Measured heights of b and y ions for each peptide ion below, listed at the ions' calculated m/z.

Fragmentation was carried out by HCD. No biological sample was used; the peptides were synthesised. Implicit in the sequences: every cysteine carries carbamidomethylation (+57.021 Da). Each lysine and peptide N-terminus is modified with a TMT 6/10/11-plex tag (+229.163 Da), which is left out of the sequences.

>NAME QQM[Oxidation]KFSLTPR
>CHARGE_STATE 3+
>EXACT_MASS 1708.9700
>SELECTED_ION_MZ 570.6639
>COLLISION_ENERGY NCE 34
m/z, intensité, attribution
120.081, 20.0, imm(F)
175.119, 100.0, y1
272.172, 57.1, y2
358.229, 82.9, b1
373.219, 14.3, y3
486.303, 42.8, y4
495.794, 37.1, b4²⁺
539.335, 65.7, y7²⁺
569.328, 42.8, b5²⁺
573.336, 40.0, y5
612.852, 60.0, y8²⁺
669.386, 51.4, b7²⁺
676.882, 31.4, y9²⁺
719.910, 88.6, b8²⁺
720.404, 71.4, y6
768.436, 28.6, b9²⁺

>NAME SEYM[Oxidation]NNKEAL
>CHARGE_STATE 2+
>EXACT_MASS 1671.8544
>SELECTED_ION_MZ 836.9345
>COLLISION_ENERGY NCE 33
m/z, intensité, attribution
317.202, 29.8, b1
446.245, 72.4, b2
609.308, 36.2, b3
671.347, 36.2, b7²⁺
689.440, 19.2, y4
735.869, 100.0, b8²⁺
756.344, 12.8, b4
771.387, 83.0, b9²⁺
803.482, 17.0, y5
870.386, 10.6, b5
917.525, 25.5, y6
984.429, 4.3, b6
1064.561, 6.4, y7
1227.624, 10.6, y8
1356.667, 6.4, y9

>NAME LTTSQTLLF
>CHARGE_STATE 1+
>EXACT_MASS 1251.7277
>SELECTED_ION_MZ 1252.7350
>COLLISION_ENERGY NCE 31
m/z, intensité, attribution
343.254, 17.0, b1
444.302, 18.0, b2
545.350, 21.0, b3
632.382, 24.0, b4
760.440, 49.0, b5
861.488, 91.0, b6
974.572, 100.0, b7
1087.656, 78.0, b8

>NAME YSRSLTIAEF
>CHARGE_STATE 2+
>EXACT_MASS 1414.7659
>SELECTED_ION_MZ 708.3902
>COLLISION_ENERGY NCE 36
m/z, intensité, attribution
166.086, 32.0, y1
295.129, 4.0, y2
366.166, 4.0, y3
393.234, 9.0, b1
418.745, 7.0, b5²⁺
469.269, 47.0, b6²⁺
479.250, 2.0, y4
480.266, 6.0, b2
525.811, 49.0, b7²⁺
561.329, 82.0, b8²⁺
625.851, 100.0, b9²⁺
636.367, 6.0, b3
693.382, 6.0, y6
723.399, 3.0, b4
836.483, 4.0, b5
936.515, 7.0, y8
937.530, 28.0, b6
1023.547, 18.0, y9
1050.615, 21.0, b7
1121.652, 19.0, b8
1250.694, 11.0, b9

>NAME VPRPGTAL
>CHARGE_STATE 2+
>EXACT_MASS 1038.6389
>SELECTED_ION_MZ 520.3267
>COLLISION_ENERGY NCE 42
m/z, intensité, attribution
132.102, 20.0, y1
203.139, 19.0, y2
304.187, 2.0, y3
329.239, 100.0, b1
340.226, 2.0, b4²⁺
368.737, 3.0, b5²⁺
419.261, 9.0, b6²⁺
454.779, 8.0, b7²⁺
458.261, 53.0, y5
582.393, 2.0, b3
614.362, 2.0, y6
711.415, 66.0, y7
837.514, 3.0, b6